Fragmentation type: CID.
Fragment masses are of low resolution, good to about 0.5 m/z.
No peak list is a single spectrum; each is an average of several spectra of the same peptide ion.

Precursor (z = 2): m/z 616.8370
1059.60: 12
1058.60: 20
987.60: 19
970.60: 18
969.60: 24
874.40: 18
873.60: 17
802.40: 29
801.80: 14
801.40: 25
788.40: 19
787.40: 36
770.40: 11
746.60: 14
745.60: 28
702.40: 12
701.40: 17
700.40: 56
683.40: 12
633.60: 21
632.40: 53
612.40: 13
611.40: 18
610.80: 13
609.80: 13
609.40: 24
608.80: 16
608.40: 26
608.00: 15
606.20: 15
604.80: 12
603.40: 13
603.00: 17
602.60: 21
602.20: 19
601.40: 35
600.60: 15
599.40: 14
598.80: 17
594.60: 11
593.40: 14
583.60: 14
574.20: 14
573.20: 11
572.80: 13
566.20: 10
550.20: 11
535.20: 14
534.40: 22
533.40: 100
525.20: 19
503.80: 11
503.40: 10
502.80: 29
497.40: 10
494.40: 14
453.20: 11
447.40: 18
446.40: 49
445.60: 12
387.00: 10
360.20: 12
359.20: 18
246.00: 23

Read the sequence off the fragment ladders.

Given a precursor m/z of 616.8370 and a charge of 2+, the neutral mass equals 1231.659 Da.

We read the y series from the C-terminus, starting from water plus a proton (19.018):
y2 246.00: +226.98 = tentatively A + R, or K/Q + V, or L/I + N, order unknown
y3 359.20: +113.20 = L/I
y4 446.40: +87.20 = S
y5 533.40: +87.00 = S
y6 632.40: +99.00 = V
y7 745.60: +113.20 = L/I
y8 873.60: +128.00 = K/Q
End of the y ladder to MH+: 359.07 = a gap, left open

Start at 1.007 (a proton) and follow the b series from the N-terminus:
b? 601.40: +600.39 = a gap, left open
b? 700.40: +99.00 = V
b? 787.40: +87.00 = S
b? 874.40: +87.00 = S
b? 987.60: +113.20 = L/I
b? 1058.60: +71.00 = A
The whole peptide (MH+ - H2O) lies 156.06 above the last b ion, matching R

Sequence with mass gaps: [gap 359.07](K/Q)LVSSLAR. Read L as L or I.

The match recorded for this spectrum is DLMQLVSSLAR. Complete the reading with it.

- DLM: calculated 359.151, observed 359.07
Whole peptide: calculated 1231.659 Da, measured 1231.659.

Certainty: firm
Ion assignments: 246.00: y(2), 359.20: y(3), 446.40: y(4), 447.40: y(4)+i, 533.40: y(5), 534.40: y(5)+i, 601.40: b(5), 608.00: precursor-18^2, 632.40: y(6), 633.60: y(6)+i, 683.40: b(6)-17, 700.40: b(6), 701.40: b(6)+i, 745.60: y(7), 746.60: y(7)+i, 770.40: b(7)-17, 787.40: b(7), 788.40: b(7)+i, 873.60: y(8), 874.40: b(8), 969.60: b(9)-18, 970.60: b(9)-18+i, 987.60: b(9), 1058.60: b(10), 1059.60: b(10)+i